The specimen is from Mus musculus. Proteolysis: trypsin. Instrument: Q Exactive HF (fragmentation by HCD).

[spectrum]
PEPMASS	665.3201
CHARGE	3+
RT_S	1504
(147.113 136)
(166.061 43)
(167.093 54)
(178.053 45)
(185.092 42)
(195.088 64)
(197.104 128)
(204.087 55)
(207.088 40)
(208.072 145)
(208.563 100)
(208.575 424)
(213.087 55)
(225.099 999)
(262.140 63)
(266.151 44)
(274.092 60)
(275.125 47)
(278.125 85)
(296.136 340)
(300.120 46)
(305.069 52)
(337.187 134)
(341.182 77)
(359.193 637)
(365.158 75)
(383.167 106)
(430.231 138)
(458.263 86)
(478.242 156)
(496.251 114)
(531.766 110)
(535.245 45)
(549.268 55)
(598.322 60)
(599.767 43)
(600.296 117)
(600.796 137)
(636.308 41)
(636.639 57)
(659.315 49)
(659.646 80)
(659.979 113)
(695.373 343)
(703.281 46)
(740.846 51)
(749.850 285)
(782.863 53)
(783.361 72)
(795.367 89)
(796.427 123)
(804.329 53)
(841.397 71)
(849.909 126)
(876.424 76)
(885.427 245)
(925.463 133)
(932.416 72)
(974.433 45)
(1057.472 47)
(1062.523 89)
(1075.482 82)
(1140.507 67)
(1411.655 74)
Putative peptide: SHASLPSDHHETPPAAPDK
ID confidence: 0.99
Close rivals: none found
Elemental formula: C85H128N26O30
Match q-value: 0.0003
Protein match: Neural cell adhesion molecule L1-like protein (Chl1, P70232)
Protein positions: 695-713
Neutral mass: 1992.938 Da
Residues the ladder does not order: P6-D8, P14-A15
Interpreted peaks: 147.113: y1 | 262.140: y2 | 359.193: y3 | 430.231: y4 | 598.322: y6 | 695.373: y7 | 796.427: y8 | 925.463: y9 | 1062.523: y10 | 531.766: y10²⁺ | 600.296: y11²⁺ | 749.850: y14²⁺ | 849.909: y16²⁺ | 885.427: y17²⁺ | 636.308: y18³⁺ | 225.099: b2 | 296.136: b3 | 383.167: b4 | 496.251: b5 | 795.367: b8 | 932.416: b9 | 535.245: b10²⁺ | 599.767: b11²⁺ | 782.863: b15²⁺ | 341.182: y3-H2O | 740.846: y14-H2O²⁺ | 841.397: y16-NH3²⁺ | 876.424: y17-H2O²⁺ | 207.088: b2-H2O | 278.125: b3-H2O | 365.158: b4-H2O | 478.242: b5-H2O | 197.104: a2 | 659.315: precursor-H2O³⁺ | 659.646: precursor-NH3³⁺ | 185.092: internal-PS | 213.087: internal-PD | 266.151: internal-PPA | 275.125: internal-HH | 300.120: internal-PSD | 337.187: internal-PPAA | 549.268: internal-PPAAPD | 703.281: internal-PSDHHE | 600.796: y11²⁺ iso1 | 636.639: y18³⁺ iso1 | 659.979: precursor-NH3³⁺ iso1 | 783.361: b15²⁺ iso1